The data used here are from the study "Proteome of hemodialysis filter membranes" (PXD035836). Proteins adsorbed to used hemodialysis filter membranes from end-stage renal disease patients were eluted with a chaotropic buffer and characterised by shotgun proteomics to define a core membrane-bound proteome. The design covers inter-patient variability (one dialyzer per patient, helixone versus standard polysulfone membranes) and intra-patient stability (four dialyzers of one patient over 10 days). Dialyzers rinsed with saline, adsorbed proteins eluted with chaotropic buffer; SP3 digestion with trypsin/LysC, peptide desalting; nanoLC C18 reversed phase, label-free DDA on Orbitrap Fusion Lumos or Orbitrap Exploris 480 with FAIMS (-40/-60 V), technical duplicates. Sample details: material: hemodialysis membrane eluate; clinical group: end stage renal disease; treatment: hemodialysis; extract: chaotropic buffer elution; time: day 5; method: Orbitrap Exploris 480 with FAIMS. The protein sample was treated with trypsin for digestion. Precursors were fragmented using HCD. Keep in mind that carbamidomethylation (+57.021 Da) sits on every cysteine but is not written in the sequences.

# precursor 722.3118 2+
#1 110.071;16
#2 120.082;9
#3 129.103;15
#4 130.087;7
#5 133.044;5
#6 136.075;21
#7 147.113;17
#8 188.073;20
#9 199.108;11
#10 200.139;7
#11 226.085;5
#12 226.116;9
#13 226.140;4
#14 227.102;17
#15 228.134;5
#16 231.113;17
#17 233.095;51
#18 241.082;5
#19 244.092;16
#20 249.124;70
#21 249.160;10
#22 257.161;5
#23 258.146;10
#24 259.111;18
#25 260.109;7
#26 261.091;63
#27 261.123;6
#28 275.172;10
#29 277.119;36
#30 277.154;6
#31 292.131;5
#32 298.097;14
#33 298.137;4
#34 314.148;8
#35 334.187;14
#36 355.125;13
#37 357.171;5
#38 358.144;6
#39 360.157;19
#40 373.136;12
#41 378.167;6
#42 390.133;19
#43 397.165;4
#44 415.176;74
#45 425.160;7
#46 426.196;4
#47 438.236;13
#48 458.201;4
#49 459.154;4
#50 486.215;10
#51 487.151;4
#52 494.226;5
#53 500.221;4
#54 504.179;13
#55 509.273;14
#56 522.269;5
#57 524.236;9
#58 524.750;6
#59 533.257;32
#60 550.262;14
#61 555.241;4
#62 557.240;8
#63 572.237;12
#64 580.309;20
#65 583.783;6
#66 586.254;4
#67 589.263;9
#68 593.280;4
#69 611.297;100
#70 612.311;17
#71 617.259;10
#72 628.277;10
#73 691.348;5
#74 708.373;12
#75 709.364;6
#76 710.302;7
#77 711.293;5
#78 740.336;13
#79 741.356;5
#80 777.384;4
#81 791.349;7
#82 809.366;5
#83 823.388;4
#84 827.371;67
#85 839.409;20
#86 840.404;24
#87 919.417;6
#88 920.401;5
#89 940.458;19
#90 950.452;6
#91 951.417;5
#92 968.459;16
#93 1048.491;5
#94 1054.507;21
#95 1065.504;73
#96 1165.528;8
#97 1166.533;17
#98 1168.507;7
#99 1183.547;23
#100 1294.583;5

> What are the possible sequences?
MEENLSEPVHCV, 0.90

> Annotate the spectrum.
y5 611.30 | y3 415.18 | y7 827.37 | b2 261.09 | a2 233.10 | y10 1183.55 | y9 1054.51 | b3 390.13 | y8 940.46 | Imm-H 110.07 | internal PVH 334.19 | b4 504.18 | internal EEN-H2O 355.13 | y6 740.34 | internal EEN 373.14 | b5 617.26 | a5 589.26 | y10-H2O 1165.53 | y2-H2O 260.11 | y7-H2O 809.37 | y11-H2O 1294.58 | Imm-C(cam) 133.04 | b4-NH3 487.15 | y3-H2O 397.17

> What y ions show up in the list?
y3, y5, y6, y7, y8, y9 and y10.

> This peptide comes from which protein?
Spectrin alpha chain, erythrocytic 1 (SPTA1, P02549), residues 2062 to 2073.

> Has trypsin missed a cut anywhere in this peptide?
Missed sites: 0.